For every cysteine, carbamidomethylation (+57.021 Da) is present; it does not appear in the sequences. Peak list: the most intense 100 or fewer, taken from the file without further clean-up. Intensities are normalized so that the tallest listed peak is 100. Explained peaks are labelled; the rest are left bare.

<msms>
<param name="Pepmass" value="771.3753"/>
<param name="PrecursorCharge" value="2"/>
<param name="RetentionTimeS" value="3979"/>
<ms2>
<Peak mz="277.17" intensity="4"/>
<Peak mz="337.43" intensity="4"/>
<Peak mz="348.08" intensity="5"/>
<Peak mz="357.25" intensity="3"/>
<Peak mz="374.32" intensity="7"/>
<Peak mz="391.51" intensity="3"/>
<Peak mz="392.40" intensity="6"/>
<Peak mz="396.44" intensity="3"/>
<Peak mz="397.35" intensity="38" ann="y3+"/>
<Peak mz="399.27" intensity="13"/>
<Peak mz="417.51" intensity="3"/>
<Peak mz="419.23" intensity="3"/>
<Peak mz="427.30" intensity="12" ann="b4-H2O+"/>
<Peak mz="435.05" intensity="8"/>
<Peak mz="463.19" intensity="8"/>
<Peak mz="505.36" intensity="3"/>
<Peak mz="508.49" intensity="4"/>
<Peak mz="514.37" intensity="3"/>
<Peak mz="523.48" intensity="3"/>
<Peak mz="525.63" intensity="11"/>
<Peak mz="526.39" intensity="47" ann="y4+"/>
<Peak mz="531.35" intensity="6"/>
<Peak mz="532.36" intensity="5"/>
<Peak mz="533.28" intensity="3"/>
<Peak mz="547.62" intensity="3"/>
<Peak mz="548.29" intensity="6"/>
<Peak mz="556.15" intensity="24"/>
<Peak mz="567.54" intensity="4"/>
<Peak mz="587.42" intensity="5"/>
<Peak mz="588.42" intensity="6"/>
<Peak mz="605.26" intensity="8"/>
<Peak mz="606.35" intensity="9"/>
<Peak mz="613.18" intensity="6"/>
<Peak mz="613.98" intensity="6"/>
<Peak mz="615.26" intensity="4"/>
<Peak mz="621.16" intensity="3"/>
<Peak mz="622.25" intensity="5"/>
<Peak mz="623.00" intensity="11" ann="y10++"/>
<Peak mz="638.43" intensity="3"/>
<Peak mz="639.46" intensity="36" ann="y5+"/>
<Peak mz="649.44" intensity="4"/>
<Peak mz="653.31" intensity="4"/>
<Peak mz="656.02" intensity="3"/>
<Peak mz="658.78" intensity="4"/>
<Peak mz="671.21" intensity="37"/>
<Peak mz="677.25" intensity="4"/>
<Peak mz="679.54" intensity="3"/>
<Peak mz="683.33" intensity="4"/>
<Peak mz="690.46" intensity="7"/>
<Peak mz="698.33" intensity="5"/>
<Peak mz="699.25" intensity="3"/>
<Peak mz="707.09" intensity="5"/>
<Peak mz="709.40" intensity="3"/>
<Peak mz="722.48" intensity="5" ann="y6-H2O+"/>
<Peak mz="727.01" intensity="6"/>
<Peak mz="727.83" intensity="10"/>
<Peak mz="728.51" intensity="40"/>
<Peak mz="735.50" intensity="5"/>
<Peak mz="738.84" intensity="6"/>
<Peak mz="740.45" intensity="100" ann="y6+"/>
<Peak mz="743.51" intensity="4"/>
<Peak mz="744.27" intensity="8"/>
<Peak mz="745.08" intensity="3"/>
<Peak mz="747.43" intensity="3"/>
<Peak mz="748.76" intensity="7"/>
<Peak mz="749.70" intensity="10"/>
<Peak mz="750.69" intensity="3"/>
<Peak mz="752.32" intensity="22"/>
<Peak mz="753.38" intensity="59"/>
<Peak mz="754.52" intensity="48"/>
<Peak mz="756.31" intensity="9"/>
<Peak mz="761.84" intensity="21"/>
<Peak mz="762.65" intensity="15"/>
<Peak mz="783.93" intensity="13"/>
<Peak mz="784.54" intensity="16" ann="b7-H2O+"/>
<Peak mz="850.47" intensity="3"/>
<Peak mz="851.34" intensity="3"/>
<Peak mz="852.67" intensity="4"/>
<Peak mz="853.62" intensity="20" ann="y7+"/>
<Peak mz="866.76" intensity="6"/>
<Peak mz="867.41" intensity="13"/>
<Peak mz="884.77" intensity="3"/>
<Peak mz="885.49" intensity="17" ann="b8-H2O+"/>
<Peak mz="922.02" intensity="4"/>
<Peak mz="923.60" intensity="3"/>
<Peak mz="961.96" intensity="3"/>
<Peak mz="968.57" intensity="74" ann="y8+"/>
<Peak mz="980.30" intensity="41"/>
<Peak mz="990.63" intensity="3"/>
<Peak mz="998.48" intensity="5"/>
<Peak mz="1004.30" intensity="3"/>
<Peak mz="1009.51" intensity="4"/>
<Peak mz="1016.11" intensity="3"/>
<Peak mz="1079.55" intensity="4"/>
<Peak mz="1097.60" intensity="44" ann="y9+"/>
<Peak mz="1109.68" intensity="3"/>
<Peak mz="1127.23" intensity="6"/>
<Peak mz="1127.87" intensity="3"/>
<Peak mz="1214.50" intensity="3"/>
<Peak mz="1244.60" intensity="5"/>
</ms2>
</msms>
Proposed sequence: EPAFEDITLESER[Label:13C(6)] - 99%
Modifications: a heavy SILAC label on R13
Elemental formula: C60[13C]6H102N16O26
Monoisotopic mass: 1540.7352 Da
Intensity explained: 37%
Protein match: Pre-mRNA-processing factor 40 homolog A (Prpf40a, Q9R1C7)
Location: 773-785
Stretches of unproven order: E1-A3, S11-R13

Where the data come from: The sample material stems from Mus musculus. Experimental condition: strain: TtT/GF; material: cultured cells; silac mix: vehicle (light) and SB431542 TGFβ receptor I inhibitor (heavy); fraction: fraction 1. Digestion: trypsin. Mass spectrometer used: LTQ Orbitrap. The fragment scans are low resolution (about ±0.5 m/z).